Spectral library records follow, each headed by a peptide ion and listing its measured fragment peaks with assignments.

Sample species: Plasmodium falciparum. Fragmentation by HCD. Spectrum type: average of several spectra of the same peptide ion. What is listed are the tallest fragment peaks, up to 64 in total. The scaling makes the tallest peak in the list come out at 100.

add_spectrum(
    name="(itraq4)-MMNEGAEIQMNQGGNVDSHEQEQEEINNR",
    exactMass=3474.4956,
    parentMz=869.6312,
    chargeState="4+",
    productMz=np.array([101.071, 102.055, 104.053, 110.072, 129.103, 133.061, 136.076, 145.109, 167.082, 175.119, 184.072, 197.129, 200.140, 201.087, 202.083, 212.104, 215.140, 216.099, 225.099, 226.083, 228.135, 229.094, 230.078, 240.099, 242.151, 243.110, 244.094, 246.092, 258.109, 276.151, 289.163, 291.216, 340.126, 354.153, 389.672, 403.206, 404.301, 405.260, 407.192, 516.291, 521.235, 645.334, 650.278, 707.300, 713.324, 750.343, 756.840, 774.377, 778.338, 814.353, 879.386, 902.436, 907.380, 949.419, 969.421, 977.931, 1020.465, 1031.479, 1033.452, 1098.983, 1148.522, 1159.537, 1165.002, 1288.582]),
    height=np.array([13, 15, 10, 21, 11, 7, 33, 13, 7, 13, 9, 8, 11, 6, 9, 6, 6, 10, 8, 9, 10, 19, 12, 6, 11, 9, 10, 6, 6, 7, 13, 36, 7, 7, 6, 17, 8, 16, 7, 17, 17, 16, 24, 37, 7, 7, 9, 12, 48, 7, 9, 13, 100, 6, 7, 19, 18, 12, 11, 7, 9, 13, 6, 13]),
    annotation=["immonium Q", "immonium E", "immonium M", "immonium H", "", "", "", "tag ion", "", "y1", "", "", "int(IN-CO)", "int(AE)", "", "", "", "int(NE-CO)", "int(SH)", "int(NE-H2O)", "int(IN)", "int(NN)", "", "int(EQ-H2O)", "int(IQ)", "int(NQ)", "int(NE)", "int(MN)", "int(EQ)", "b1", "y2", "", "int(DSH)", "", "", "y3", "", "", "b2", "y4", "b3", "y5", "b4", "b5", "y11++", "a6", "y12++", "y6", "b6", "y13++", "a7", "y7", "b7", "y16++", "y17-NH3++", "y17++", "b8", "y8", "y18-NH3++", "y19++", "b9", "y9", "", "y10"]
)
Probability correct: 0.99

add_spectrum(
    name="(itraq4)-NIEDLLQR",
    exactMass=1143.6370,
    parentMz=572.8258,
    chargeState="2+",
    productMz=np.array([110.071, 127.087, 129.102, 136.076, 145.108, 145.114, 158.056, 158.092, 162.135, 163.119, 175.119, 183.113, 183.149, 197.129, 200.139, 201.124, 210.025, 226.118, 228.134, 228.182, 229.118, 231.157, 233.165, 242.150, 245.077, 259.152, 268.141, 269.124, 286.151, 291.215, 292.178, 301.199, 303.178, 344.242, 345.225, 358.161, 372.237, 382.208, 399.235, 402.248, 404.300, 416.262, 420.258, 438.283, 458.309, 471.244, 472.204, 489.258, 501.280, 529.346, 543.309, 585.287, 616.307, 644.373, 656.411, 702.378, 729.391, 773.415, 886.499, 983.516, 1000.543, 1012.514, 1013.515, 1014.518]),
    height=np.array([36, 18, 11, 30, 64, 9, 9, 17, 8, 10, 100, 5, 6, 6, 15, 6, 13, 11, 17, 11, 6, 14, 7, 10, 7, 65, 10, 11, 26, 78, 5, 11, 11, 8, 6, 16, 14, 9, 12, 8, 10, 11, 7, 5, 9, 5, 15, 7, 17, 88, 12, 6, 64, 26, 9, 10, 21, 26, 27, 19, 63, 6, 6, 6]),
    annotation=["", "", "", "", "tag ion", "", "", "y1-NH3", "", "", "y1", "", "", "", "", "int(DL-CO)", "", "", "", "", "int(DL)", "a1", "", "int(LQ)", "int(ED)", "b1", "", "", "y2-NH3", "", "", "", "y2", "a2", "", "int(IED)", "b2", "", "y3-NH3", "", "", "y3", "", "", "", "int(IEDL)", "", "", "b3", "y4", "", "", "b4", "y5", "", "", "b5", "y6", "y7", "", "", "", "", ""]
)
Probability correct: 0.99

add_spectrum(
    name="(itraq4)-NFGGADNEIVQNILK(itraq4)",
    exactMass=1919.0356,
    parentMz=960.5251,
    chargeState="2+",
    productMz=np.array([110.071, 129.102, 136.076, 145.108, 175.119, 183.149, 198.087, 199.107, 200.139, 215.139, 226.082, 228.134, 228.182, 231.158, 243.109, 244.093, 246.193, 259.152, 291.215, 301.199, 342.177, 356.194, 357.177, 378.225, 404.299, 406.220, 414.282, 455.260, 463.242, 475.210, 517.383, 520.264, 563.306, 591.301, 631.426, 706.328, 741.475, 742.459, 759.484, 820.370, 858.553, 921.419, 931.400, 932.387, 949.412, 952.012, 971.637, 1034.506, 1062.498, 1161.564, 1289.626, 1403.669]),
    height=np.array([23, 8, 20, 35, 7, 4, 3, 2, 4, 3, 6, 9, 8, 9, 8, 6, 7, 40, 100, 4, 7, 4, 5, 8, 77, 11, 4, 4, 13, 9, 23, 28, 9, 22, 35, 46, 6, 17, 28, 19, 28, 7, 4, 6, 55, 19, 12, 8, 29, 18, 7, 7]),
    annotation=["", "", "", "tag ion", "", "", "", "", "int(VQ-CO)", "", "int(NE-H2O)", "int(VQ)", "", "a1", "int(QN)", "int(NE)", "", "b1", "y1", "", "int(VQN)", "int(QNI)", "int(NEI)", "a2", "y2", "b2", "", "int(IVQN)", "b3", "", "y3", "b4", "a5", "b5", "y4", "b6", "", "y5-NH3", "y5", "b7", "y6", "a8", "b8-H2O", "b8-NH3", "b8", "precursor-NH3++", "y7", "a9", "b9", "b10", "b11", "b12"]
)
Probability correct: 0.99

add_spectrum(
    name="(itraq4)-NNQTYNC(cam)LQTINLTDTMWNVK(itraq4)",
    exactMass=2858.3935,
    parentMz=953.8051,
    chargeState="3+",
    productMz=np.array([110.071, 127.087, 129.102, 133.043, 136.076, 145.108, 159.092, 173.055, 175.119, 184.071, 187.144, 197.128, 200.139, 210.025, 212.103, 213.087, 215.139, 228.134, 228.181, 235.038, 252.109, 258.108, 275.081, 286.139, 291.214, 301.199, 325.186, 331.044, 353.181, 362.252, 388.267, 390.283, 404.298, 423.199, 446.072, 447.316, 474.718, 482.224, 485.320, 501.253, 504.326, 520.222, 536.284, 584.291, 602.301, 665.326, 677.412, 690.404, 691.320, 747.354, 765.364, 779.367, 804.359, 821.445, 875.545, 879.407, 922.495, 948.428, 974.433, 988.625, 1039.435, 1138.567, 1152.521, 1215.754]),
    height=np.array([32, 8, 7, 13, 36, 26, 9, 9, 16, 6, 9, 7, 10, 22, 24, 12, 8, 16, 12, 7, 7, 7, 7, 11, 100, 7, 12, 6, 20, 10, 36, 28, 11, 11, 12, 14, 14, 12, 11, 23, 28, 19, 10, 16, 24, 10, 8, 20, 6, 8, 20, 17, 9, 7, 12, 23, 7, 14, 7, 6, 15, 8, 7, 8]),
    annotation=["", "", "", "immonium C(cam)", "immonium Y", "tag ion", "immonium W", "", "", "", "", "", "", "", "", "", "", "", "", "", "", "", "", "", "y1", "", "", "", "", "", "", "y2", "", "", "", "", "", "", "", "b3", "y3", "", "", "b4-H2O", "b4", "", "", "y4", "", "b5-H2O", "b5", "", "", "y5", "", "b6", "y6", "", "", "", "b7", "y8", "b8", ""]
)
Probability correct: 0.99